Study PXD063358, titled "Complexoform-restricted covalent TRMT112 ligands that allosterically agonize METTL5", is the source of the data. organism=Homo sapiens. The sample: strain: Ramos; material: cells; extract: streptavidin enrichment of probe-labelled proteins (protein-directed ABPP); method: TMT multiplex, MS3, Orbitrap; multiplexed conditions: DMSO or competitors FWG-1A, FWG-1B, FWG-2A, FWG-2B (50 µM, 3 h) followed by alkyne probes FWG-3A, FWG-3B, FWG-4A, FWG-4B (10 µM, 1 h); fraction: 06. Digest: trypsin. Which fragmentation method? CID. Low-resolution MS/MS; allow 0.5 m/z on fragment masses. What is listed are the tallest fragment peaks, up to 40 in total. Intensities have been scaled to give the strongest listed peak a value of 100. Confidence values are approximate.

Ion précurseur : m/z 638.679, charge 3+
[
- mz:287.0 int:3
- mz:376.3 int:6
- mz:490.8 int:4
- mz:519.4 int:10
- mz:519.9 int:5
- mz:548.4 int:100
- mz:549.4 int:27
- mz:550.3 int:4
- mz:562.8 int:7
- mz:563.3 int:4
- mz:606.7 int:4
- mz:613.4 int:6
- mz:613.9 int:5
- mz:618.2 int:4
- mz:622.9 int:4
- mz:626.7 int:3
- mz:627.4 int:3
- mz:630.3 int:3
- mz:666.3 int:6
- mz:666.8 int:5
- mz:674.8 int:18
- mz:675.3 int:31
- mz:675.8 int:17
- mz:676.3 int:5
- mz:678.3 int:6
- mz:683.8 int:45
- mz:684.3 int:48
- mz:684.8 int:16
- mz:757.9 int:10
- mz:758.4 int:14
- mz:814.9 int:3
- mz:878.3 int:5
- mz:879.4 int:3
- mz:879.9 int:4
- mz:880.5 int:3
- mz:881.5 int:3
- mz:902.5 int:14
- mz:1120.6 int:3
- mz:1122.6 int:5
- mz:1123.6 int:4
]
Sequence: NGDIC(+57.02)ETSGK(+304.21)PK(+304.21), 99%
Modified residues: carbamidomethylation on C5, a TMTpro tag on K10 and a TMTpro tag on K12; Chemical formula: C68[13C]14H138N18[15N]4O27S; Monoisotopic mass: 1913.0174 Da; Explained intensity: 48%; Protein match: Survival motor neuron protein (SMN1, Q16637); Position in protein: 56-67; Neutral mass: 1913.015 Da
Fragment ions: b3 at 287.0, y3++ at 490.8, y4++ at 519.4, y2 at 548.4, y2 isotope at 549.4, y6++ at 613.4, b10-H2O++ at 674.8, b10++ at 684.3, y8++ at 757.9